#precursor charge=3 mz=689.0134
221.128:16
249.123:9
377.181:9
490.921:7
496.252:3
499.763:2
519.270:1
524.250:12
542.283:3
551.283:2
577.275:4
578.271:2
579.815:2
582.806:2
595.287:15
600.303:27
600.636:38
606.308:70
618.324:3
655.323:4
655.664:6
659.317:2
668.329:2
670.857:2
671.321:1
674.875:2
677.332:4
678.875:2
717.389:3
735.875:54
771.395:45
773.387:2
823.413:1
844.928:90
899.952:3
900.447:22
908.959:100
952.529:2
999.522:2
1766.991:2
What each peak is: 221.13 = a(2); 249.12 = b(2); 377.18 = b(3); 496.25 = a(4); 524.25 = b(4); 542.28 = y(9)-NH3++; 577.28 = b(5)-H2O; 595.29 = b(5); 606.31 = y(16)+++; 735.88 = y(13)++; 771.40 = y(14)++; 844.93 = y(15)++; 899.95 = y(16)-H2O++; 908.96 = y(16)++
Peptide call: TFQFAPTDGEAYYVKVTK
Confidence in the match: 0.60
Lower-ranked matches: none of these (0.40)
Measured neutral mass: 2064.018 Da

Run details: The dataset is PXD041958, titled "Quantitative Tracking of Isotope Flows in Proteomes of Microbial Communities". Conditions of this sample: organism: acid mine drainage microbial community; material: biofilm; time: time point 0; setting: laboratory bioreactor, 40 °C, aerobic. Proteins were cut into peptides with trypsin. Setup: LTQ Orbitrap Velos, CID.